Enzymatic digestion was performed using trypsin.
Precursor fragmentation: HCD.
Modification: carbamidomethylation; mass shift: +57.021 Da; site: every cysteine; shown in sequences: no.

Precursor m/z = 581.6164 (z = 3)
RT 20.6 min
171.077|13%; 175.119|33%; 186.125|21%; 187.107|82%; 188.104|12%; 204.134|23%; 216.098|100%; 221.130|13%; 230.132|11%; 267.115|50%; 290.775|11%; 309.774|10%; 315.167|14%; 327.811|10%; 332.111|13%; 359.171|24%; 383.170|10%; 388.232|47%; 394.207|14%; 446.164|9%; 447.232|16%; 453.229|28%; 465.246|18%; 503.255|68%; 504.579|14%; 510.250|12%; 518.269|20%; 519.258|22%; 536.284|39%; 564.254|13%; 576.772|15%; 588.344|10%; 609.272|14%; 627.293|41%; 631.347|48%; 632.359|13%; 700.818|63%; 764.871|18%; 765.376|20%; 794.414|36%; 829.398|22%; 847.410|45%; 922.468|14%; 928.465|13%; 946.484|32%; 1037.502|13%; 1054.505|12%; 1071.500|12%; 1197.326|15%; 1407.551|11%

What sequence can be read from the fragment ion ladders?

Precursor record: m/z 581.6164 | charge 3+ | neutral mass 1741.827 Da.

y series read C-terminus first; origin at water plus a proton (19.018):
y1 175.119: +156.101 = R
y? 388.232: +213.113 = possibly G + R, or N + V (order not shown)
y? 503.255: +115.023 = D
y? 631.347: +128.092 = K
y? 794.414: +163.067 = Y
y? 922.468: +128.054 = Q
y? 1037.502: +115.034 = D
Spacing between the final y ion and MH+: 705.33 = a stretch of undetermined residues

These singly charged ions give only part of the sequence: [705.33]DQYKD[213.113]R.

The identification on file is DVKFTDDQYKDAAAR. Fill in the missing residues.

Gap 705.33 -> DVKFTD (705.333)
Gap 213.113 -> AAA (213.111)
Calculated mass 1741.827 Da; observed 1741.827 Da.

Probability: 99%
Peak identities:
mz,ion
175.119,y1
187.107,a2
315.167,int. KDA
332.111,int. TDD
388.232,y4
453.229,y8-17^2+
503.255,y5
510.250,y9-18^2+
519.258,y9^2+
576.772,y10^2+
627.293,y11^2+
631.347,y6
700.818,y12^2+
764.871,y13^2+
765.376,y13^2+ M+1
794.414,y7
922.468,y8
1037.502,y9